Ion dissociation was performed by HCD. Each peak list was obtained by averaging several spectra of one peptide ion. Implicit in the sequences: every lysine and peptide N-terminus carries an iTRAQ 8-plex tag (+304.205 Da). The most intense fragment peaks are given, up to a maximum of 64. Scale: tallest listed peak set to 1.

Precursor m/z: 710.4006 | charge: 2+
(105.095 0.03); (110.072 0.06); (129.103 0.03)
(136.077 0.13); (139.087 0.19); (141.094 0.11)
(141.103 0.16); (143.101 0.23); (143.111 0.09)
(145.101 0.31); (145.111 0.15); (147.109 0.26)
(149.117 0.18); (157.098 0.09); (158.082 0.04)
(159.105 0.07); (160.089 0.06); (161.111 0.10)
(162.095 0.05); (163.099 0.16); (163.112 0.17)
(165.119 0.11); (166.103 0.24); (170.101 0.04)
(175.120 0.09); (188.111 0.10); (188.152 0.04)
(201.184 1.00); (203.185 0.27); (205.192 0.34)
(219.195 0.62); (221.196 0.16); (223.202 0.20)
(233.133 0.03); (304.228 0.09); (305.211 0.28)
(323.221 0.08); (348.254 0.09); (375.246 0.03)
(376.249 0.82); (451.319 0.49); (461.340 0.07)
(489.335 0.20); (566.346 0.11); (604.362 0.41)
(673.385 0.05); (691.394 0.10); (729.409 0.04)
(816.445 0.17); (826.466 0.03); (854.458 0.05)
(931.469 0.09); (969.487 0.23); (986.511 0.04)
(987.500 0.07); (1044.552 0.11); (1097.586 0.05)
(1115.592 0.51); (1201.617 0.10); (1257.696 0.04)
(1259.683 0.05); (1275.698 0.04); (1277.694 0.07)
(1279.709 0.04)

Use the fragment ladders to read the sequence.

Precursor m/z = 710.4006, charge = 2+, neutral mass = 1418.787 Da.

For the y series, read from the C-terminus and start from water plus a proton (19.018):
y1 451.319: +432.301 = K(+304.21)
y2 566.346: +115.027 = D
y3 729.409: +163.063 = Y
y4 816.445: +87.036 = S
y5 931.469: +115.024 = D
y6 1044.552: +113.083 = L/I
Last y ion to MH+: 375.24 = A with the terminal +304.21

b ions read from the N-terminal end; the starting point is a proton (1.007):
b1 376.249: +375.242 = A with the terminal +304.21
b2 489.335: +113.086 = L/I
b3 604.362: +115.027 = D
b4 691.394: +87.032 = S
b5 854.458: +163.064 = Y
b6 969.487: +115.029 = D
What is left from the last b ion to MH+ less water: 432.30 = K(+304.21)

The peptide in the match is ALDSYDK, at 1418.787 Da by calculation. Caveat: nothing in these steps tells L from I.

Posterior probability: 99%
Identified fragments: 451.319 y1; 566.346 y2; 729.409 y3; 816.445 y4; 931.469 y5; 1044.552 y6; 376.249 b1; 489.335 b2; 604.362 b3; 691.394 b4; 854.458 b5; 969.487 b6; 673.385 b4-H2O; 348.254 a1; 461.340 a2; 826.466 a5; 136.077 Y immonium; 305.211 whole tag